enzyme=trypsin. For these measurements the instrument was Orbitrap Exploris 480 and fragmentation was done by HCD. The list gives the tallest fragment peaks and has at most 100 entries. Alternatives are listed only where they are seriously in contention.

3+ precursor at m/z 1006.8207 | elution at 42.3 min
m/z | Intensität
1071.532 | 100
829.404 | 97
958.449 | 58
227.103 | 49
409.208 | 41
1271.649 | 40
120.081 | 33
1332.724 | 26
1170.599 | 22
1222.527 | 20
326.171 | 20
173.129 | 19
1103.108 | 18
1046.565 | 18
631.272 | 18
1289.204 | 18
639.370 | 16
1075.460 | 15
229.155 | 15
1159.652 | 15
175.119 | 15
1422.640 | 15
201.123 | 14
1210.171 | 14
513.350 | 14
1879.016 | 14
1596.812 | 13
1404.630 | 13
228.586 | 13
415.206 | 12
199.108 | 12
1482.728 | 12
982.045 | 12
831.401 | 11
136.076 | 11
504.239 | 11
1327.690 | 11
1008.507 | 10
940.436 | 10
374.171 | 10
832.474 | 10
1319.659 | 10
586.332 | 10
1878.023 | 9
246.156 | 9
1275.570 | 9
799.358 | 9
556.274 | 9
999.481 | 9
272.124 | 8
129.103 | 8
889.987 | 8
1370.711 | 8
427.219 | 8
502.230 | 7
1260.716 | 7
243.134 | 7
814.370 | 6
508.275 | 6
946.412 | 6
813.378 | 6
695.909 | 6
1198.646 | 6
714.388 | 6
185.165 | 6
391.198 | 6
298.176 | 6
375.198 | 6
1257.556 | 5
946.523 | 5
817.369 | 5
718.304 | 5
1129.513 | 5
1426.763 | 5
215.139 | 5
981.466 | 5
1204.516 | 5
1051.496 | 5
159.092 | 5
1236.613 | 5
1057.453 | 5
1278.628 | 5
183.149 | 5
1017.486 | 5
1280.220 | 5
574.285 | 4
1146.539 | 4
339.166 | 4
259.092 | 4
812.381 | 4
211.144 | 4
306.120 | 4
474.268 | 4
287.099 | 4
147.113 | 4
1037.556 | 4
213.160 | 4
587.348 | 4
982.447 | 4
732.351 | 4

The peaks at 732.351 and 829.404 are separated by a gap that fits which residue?
Subtraction gives 97.053, which matches the residue mass of proline (P) (97.053).

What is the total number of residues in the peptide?
26 residues in total.

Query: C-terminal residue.
Arginine (R)

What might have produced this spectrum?
SLPEFQESVEEFPEVTVIEPLDEEAR (99%)

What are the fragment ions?
120.081 is Imm-F, 173.129 is a2, 175.119 is y1, 183.149 is int LP-28, 185.165 is int VI-28, 199.108 is int PE-28, 201.123 is b2, 211.144 is int LP, 213.160 is int VI, 215.139 is int IE-28, 227.103 is int PE, 243.134 is int IE, 246.156 is y2, 259.092 is int EE, 298.176 is b3, 326.171 is int PEV, 374.171 is int PEF, 375.198 is y3, 409.208 is b4-18, 415.206 is y7(2+), 427.219 is b4, 502.230 is int PEFQ, 504.239 is y4, 556.274 is b5-18, 574.285 is b5, 631.272 is int PEFQE, 639.370 is int PEVTVI, 718.304 is int PEFQES, 732.351 is y6, 812.381 is y7-17, 813.378 is b7-18, 829.404 is y7, 940.436 is y8-18, 958.449 is y8, 999.481 is b9-18, 1017.486 is b9, 1071.532 is y9, 1129.513 is b10-17, 1146.539 is b10, 1170.599 is y10, 1257.556 is b11-18, 1271.649 is y11, 1275.570 is b11, 1370.711 is y12, 1404.630 is b12-18, 1422.640 is b12, 1482.728 is y13-17, 1596.812 is y14

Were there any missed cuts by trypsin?
Zero missed sites.

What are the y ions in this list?
y1, y2, y3, y4, y6, y7, y8, y9, y10, y11, y12 and y14.